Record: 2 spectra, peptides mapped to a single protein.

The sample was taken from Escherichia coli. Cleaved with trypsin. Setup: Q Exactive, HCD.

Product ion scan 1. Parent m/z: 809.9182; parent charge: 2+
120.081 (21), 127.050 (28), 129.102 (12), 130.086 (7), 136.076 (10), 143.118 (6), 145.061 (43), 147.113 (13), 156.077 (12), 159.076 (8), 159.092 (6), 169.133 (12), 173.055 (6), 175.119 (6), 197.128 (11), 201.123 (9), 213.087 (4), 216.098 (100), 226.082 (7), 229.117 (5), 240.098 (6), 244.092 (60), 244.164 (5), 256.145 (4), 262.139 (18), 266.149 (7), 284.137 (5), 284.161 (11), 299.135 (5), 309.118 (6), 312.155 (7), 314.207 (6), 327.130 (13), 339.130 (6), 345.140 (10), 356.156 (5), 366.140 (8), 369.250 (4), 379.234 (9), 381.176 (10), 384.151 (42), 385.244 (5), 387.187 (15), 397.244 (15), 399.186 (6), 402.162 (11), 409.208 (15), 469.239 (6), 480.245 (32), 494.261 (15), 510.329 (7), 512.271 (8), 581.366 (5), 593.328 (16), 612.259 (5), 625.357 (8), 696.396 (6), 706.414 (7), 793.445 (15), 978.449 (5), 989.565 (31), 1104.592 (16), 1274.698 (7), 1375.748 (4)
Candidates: {"(+57.02)-DATGIDPVSLIAFDK": "very likely"}
Interpreted peaks:
120.081: imm F
129.102: y1-H2O
130.086: y1-NH3
145.061: a1
147.113: y1
159.076: int TG
169.133: int PV-CO
173.055: b1
197.128: int PV
201.123: int SL
213.087: int DP
216.098: a2
226.082: b2-H2O
229.117: int ID
244.092: b2
262.139: y2
266.149: int PVS-H2O
284.161: int PVS
312.155: int DPV
314.207: int SLI
327.130: b3-H2O
345.140: b3
384.151: b4-H2O
385.244: int SLIA
387.187: int TGID
397.244: int PVSL
399.186: int DPVS
402.162: b4
409.208: y3
480.245: y4
510.329: int PVSLI
581.366: int PVSLIA
593.328: y5
612.259: b6-H2O
706.414: y6
793.445: y7
989.565: y9
1104.592: y10
1274.698: y12
1375.748: y13

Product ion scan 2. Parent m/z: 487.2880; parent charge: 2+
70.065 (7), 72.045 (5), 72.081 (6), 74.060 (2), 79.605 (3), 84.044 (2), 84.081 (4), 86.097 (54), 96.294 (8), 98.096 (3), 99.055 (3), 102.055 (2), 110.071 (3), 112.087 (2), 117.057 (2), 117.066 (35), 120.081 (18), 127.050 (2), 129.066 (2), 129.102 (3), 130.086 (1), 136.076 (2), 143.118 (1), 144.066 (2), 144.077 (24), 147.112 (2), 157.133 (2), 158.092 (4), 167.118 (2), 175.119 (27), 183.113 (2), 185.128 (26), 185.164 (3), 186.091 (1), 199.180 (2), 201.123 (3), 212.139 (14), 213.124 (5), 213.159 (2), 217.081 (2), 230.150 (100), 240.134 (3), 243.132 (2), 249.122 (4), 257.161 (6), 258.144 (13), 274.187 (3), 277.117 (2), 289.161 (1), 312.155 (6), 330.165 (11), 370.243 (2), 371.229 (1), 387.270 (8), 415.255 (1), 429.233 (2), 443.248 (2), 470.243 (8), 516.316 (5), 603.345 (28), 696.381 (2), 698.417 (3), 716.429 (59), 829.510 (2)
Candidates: {"(+57.02)-SILSELVR": "very likely"}
Interpreted peaks:
72.081: imm V
84.044: imm E-H2O
86.097: imm L/I
102.055: imm E
112.087: imm R-NH3
117.066: a1
158.092: y1-NH3
175.119: y1
183.113: int LS-H2O
185.164: int LV-CO
201.123: int LS
213.159: int LV
217.081: int SE
230.150: a2
240.134: b2-H2O
243.132: int EL
257.161: y2-NH3
258.144: b2
274.187: y2
312.155: int LSE-H2O
330.165: int LSE
370.243: y3-NH3
371.229: b3
387.270: y3
429.233: int SELV
443.248: int ILSE
516.316: y4
603.345: y5
698.417: y6-H2O
716.429: y6
829.510: y7

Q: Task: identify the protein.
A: Large ribosomal subunit protein uL4 (rplD, P60725).

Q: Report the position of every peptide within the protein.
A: SILSELVR (107-114), DATGIDPVSLIAFDK (171-185).

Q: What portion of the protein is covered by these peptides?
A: 23 of 201 residues; coverage 11%.